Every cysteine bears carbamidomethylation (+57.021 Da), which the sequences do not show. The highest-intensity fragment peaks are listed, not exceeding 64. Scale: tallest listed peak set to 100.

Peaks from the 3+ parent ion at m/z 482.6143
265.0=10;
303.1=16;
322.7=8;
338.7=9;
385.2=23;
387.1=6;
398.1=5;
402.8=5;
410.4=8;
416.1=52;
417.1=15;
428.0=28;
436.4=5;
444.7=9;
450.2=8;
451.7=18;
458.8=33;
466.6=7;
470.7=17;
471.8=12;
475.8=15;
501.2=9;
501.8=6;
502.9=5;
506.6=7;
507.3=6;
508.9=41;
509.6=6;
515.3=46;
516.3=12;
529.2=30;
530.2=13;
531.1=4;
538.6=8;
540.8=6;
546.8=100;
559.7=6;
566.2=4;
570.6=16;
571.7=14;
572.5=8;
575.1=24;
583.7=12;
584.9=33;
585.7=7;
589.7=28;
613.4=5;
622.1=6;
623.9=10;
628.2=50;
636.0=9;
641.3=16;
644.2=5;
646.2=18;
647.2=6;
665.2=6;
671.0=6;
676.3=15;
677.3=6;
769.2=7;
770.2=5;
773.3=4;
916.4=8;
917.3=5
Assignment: EENRKIFLLAGR [toss-up, 55%]
Peaks accounted for:
265.0	b4++ or y5++
303.1	y3
338.7	y6++
416.1	y4
417.1	y4 isotope
458.8	b7++ or y8++
501.2	a4
529.2	y5 or b4
572.5	b9++
676.3	y6
677.3	y6 isotope

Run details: The peptides result from digestion with trypsin. The data were collected using CID fragmentation. The fragment scans are low resolution (about ±0.5 m/z).